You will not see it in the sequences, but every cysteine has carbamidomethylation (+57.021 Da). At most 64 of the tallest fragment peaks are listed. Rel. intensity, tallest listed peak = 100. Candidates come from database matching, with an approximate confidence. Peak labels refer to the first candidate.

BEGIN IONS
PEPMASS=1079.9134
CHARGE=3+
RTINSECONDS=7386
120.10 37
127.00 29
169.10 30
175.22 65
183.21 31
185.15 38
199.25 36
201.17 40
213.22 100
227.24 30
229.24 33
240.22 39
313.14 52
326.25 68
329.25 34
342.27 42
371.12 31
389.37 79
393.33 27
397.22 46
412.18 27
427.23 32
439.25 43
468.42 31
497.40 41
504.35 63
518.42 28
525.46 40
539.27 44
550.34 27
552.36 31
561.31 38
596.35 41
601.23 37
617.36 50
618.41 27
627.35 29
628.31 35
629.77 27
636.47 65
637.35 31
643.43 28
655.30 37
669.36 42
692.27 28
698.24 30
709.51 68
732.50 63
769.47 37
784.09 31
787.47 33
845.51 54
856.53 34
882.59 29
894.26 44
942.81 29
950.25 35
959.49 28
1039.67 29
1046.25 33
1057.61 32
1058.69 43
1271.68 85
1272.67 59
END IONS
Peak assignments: y1 +R = 175.22; y3 +TI = 389.37; y4 +D = 504.35; y5 +I = 617.36; y6 +D = 732.50; y7 +L = 845.51; y8 +N = 959.49; y11 +PTN = 1271.68; b2 +VL = 213.22; b3 +L = 326.25; b5 +AQ = 525.46; b6 +A = 596.35; b7 +L = 709.51; b8 +F = 856.53; b10 +SD = 1058.69; a2 = 185.15; immonium F = 120.10; y5+i = 618.41; y11+i = 1272.67
Candidates, best first:
- VLLAQALFSDPDILLLDEPTNNLDIDTIR: high
Modifications: none; Matched intensity: 40%; Bonds covered: 15 of 28; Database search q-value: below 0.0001; Precursor neutral mass: 3236.718 Da; Order not fixed by the main ion series: V1-L2, A4-Q5, S9-D10, P11-E18, P19-N21, T27-I28

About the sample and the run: The proteins had been digested by trypsin. Acquisition was done on Orbitrap Fusion Lumos. Fragment m/z values are accurate only to about 0.5.